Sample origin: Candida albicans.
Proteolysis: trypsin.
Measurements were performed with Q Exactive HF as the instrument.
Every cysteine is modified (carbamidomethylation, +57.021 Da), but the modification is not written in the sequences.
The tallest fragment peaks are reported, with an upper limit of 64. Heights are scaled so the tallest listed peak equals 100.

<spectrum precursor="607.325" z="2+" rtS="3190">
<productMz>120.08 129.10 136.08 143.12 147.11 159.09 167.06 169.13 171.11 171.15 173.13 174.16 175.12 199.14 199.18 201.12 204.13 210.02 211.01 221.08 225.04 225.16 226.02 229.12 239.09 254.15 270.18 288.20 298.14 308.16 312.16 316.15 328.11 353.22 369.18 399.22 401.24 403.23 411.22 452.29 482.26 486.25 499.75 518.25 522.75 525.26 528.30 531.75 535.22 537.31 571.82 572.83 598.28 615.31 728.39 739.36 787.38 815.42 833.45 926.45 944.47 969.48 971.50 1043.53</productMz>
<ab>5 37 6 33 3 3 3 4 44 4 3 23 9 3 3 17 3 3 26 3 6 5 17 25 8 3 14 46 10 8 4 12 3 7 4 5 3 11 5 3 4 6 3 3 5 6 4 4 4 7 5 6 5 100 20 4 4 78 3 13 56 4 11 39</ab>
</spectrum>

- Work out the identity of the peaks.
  {"y1 +R": 175.12, "y2 +L": 288.20, "y3 +D": 403.23, "y4 +D": 518.25, "y5 +P": 615.31, "y5++": 308.16, "y6 +L": 728.39, "y7 +S": 815.42, "y8 +E": 944.47, "y9 +V": 1043.53, "b2 +AV": 171.11, "b3 +V": 270.18, "b4 +E": 399.22, "b5 +S": 486.25, "y5-NH3": 598.28, "a2": 143.12, "int. VV-CO": 171.15, "int. SL-CO": 173.13, "int. VV": 199.14, "int. SL": 201.12, "int. VE": 229.12, "int. VES-H2O": 298.14, "int. VES": 316.15, "int. PDD": 328.11}

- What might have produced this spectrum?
  AVVESLPDDLR (confidence 99%)

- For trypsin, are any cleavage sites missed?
  It has none.

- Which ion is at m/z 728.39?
  m/z 728.39 is identified as y6, representing the last 6 residues (LPDDLR), charge 1+.